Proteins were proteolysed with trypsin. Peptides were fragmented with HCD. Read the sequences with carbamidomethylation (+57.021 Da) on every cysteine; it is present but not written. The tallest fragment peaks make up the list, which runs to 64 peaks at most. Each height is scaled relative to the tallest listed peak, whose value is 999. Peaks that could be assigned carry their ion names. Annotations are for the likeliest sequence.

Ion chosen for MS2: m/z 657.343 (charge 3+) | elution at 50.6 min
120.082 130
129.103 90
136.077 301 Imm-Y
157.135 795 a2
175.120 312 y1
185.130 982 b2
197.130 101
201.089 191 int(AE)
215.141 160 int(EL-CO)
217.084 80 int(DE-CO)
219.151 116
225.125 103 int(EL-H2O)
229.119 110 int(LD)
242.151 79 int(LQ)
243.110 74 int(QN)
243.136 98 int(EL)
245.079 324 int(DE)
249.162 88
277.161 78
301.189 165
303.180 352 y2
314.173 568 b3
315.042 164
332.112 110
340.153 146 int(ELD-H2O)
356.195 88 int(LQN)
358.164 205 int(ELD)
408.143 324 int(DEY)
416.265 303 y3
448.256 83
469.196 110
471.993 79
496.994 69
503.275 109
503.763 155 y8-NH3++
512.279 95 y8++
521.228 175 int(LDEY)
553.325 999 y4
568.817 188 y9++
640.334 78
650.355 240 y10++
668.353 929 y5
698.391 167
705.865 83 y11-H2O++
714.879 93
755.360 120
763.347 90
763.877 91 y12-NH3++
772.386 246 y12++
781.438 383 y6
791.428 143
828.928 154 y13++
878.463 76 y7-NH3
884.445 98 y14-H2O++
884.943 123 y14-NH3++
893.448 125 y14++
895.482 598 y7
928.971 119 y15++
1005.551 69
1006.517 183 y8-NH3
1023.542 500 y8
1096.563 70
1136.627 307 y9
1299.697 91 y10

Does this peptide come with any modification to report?
Yes. To be listed: deamidation on N12.

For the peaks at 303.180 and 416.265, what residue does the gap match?
The step is 113.085; leucine or isoleucine (L/I) has residue mass 113.084 and matches it.

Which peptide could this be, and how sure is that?
LAELDEYLQNLN(+0.98)HIQR
Est. probability: 99%

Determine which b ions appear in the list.
b2 and b3.